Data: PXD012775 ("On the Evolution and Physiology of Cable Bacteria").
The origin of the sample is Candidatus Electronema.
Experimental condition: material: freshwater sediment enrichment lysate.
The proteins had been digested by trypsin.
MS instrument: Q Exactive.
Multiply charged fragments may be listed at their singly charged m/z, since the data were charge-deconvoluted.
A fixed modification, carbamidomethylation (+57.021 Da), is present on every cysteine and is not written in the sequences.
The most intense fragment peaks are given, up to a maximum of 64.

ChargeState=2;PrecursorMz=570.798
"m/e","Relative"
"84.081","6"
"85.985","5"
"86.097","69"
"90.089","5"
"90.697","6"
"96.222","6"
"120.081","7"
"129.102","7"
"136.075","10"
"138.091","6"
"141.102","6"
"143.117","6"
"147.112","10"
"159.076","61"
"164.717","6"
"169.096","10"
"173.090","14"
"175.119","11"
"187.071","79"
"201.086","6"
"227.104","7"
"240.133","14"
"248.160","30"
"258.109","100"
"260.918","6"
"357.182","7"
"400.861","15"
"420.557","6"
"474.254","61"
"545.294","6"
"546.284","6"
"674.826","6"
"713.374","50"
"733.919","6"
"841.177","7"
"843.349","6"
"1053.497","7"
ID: DAAVAPAAPETK 99%
PTMs: none
Explained intensity: 66%
Precursor neutral mass: 1139.581 Da
Stretches of unproven order: D1-A2, V4-A5, P6-A7, P9-E10
Interpreted peaks: 147.11 -> y1, 248.16 -> y2, 474.25 -> y4, 545.29 -> y5, 713.37 -> y7, 187.07 -> b2, 258.11 -> b3, 129.10 -> y1-H2O, 159.08 -> a2, 141.10 -> AP-CO internal, 169.10 -> AP internal, 227.10 -> PE internal, 240.13 -> APA internal, 84.08 -> K-NH3 immonium